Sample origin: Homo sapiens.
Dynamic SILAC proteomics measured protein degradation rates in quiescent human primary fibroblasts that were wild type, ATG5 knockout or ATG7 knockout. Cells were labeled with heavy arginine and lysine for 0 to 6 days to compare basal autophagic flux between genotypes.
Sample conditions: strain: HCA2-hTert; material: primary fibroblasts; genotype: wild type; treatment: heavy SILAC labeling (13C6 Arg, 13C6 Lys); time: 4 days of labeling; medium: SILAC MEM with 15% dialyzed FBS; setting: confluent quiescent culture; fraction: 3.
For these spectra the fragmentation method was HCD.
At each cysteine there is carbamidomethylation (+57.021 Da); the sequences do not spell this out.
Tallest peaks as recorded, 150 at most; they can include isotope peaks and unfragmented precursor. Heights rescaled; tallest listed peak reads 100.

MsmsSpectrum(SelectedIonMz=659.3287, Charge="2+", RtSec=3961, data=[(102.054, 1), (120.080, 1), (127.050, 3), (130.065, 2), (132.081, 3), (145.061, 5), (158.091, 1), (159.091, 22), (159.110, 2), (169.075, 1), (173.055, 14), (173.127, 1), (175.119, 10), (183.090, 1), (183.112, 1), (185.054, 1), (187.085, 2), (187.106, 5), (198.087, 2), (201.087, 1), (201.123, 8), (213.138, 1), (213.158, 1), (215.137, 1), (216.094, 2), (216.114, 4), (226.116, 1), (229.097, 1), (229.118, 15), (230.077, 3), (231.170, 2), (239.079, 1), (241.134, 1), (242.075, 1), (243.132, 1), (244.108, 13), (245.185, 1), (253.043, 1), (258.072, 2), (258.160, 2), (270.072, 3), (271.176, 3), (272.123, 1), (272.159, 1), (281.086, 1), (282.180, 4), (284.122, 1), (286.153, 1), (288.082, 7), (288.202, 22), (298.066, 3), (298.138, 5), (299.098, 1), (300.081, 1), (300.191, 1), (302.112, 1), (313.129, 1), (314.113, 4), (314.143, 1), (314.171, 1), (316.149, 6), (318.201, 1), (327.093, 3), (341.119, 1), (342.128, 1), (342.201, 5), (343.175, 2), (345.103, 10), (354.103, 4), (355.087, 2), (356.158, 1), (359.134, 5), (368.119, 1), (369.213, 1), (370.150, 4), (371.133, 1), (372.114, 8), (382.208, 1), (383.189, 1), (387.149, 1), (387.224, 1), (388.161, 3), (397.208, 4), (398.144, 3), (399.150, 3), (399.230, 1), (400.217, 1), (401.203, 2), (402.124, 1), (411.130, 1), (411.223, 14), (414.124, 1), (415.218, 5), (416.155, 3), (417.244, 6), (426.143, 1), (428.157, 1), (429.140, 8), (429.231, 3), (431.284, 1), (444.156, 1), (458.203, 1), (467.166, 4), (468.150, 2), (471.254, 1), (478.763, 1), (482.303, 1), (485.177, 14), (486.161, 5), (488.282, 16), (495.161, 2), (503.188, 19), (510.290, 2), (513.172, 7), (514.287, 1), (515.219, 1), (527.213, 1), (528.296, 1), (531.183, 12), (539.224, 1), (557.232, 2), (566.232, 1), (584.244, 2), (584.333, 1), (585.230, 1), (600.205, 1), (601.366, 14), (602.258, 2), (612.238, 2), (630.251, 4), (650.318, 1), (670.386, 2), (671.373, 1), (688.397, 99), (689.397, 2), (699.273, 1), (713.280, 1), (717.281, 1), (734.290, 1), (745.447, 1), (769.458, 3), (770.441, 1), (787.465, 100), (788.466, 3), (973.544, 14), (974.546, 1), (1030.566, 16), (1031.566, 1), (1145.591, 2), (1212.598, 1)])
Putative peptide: DGDGWVSLAELR (secure)
PTMs: none; Elemental formula: C57H88N16O20; Calculated mass: 1316.6361 Da; Precursor error: +5.1 ppm; Matched intensity: 72%; Protein's organism: Homo sapiens; Order not fixed by the main ion series: D1-G2
Peak assignments:
- y1, 175.12
- y2, 288.20
- y3, 417.24
- y4, 488.28
- y5, 601.37
- y6, 688.40
- y7, 787.47
- y8, 973.54
- y9, 1030.57
- y10, 1145.59
- b2, 173.06
- b3, 288.08
- b4, 345.10
- b5, 531.18
- b6, 630.25
- b7, 717.28
- y1-NH3, 158.09
- y2-NH3, 271.18
- y3-H2O, 399.23
- y3-NH3, 400.22
- y4-NH3, 471.25
- y5-NH3, 584.33
- y6-H2O, 670.39
- y6-NH3, 671.37
- y7-H2O, 769.46
- y7-NH3, 770.44
- y8-NH3 2+, 478.76
- b3-H2O, 270.07
- b4-H2O, 327.09
- b5-H2O, 513.17
- b6-H2O, 612.24
- b7-H2O, 699.27
- a2, 145.06
- a5, 503.19
- a6, 602.26
- parent-H2O 2+, 650.32
- internal SL-CO, 173.13
- internal SL-H2O, 183.11
- internal VS, 187.11
- internal AE, 201.09
- internal SL, 201.12
- internal EL-CO, 215.14
- internal GW-CO, 216.11
- internal GDG, 230.08
- internal EL, 243.13
- internal GW, 244.11
- internal WV-CO, 258.16
- internal SLA, 272.16
- internal VSL-H2O, 282.18
- internal WV, 286.15
- internal VSL, 300.19
- internal LAE, 314.17
- internal GWV, 343.18
- internal DGW, 359.13
- internal SLAE, 401.20
- internal GDGW, 416.16
- internal DGWV, 458.20
- immonium E, 102.05
- immonium W, 159.09
- y6 13C, 689.40
- y7 13C, 788.47
- y8 13C, 974.55
- y9 13C, 1031.57